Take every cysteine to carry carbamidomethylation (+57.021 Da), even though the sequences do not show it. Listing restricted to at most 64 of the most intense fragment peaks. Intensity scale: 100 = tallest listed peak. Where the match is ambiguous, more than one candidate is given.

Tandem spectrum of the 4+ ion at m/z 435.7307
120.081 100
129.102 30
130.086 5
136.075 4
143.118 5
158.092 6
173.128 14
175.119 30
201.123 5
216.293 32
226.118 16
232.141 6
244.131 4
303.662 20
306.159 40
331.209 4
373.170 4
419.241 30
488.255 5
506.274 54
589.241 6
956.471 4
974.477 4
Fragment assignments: 175.119 (y1), 306.159 (y2), 419.241 (y3), 506.274 (y4), 244.131 (b2), 373.170 (b3), 589.241 (b5), 158.092 (y1-NH3), 226.118 (b2-H2O), 173.128 (internal-SL-CO), 201.123 (internal-SL), 120.081 (immonium F)
Candidates:
1) DKETDKVLGTFSLMR | 0.99
Mods: none
Calculated monoisotopic mass: 1738.8924 Da
Backbone bonds with an ion: 7 of 14
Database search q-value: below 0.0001
Organism: Streptococcus mutans
Measured neutral mass: 1738.894 Da
Stretches of unproven order: D1-K2, T4-D5, K6-F11

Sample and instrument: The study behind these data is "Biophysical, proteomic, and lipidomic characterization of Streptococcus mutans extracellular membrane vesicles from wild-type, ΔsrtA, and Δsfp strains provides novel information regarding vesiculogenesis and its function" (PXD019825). Species: Streptococcus mutans serotype C. The sample: material: cytoplasmic membrane; medium: Terleckyj defined medium; genotype: wild type. The protein sample was treated with trypsin for digestion. Measurements were performed with Q Exactive HF as the instrument.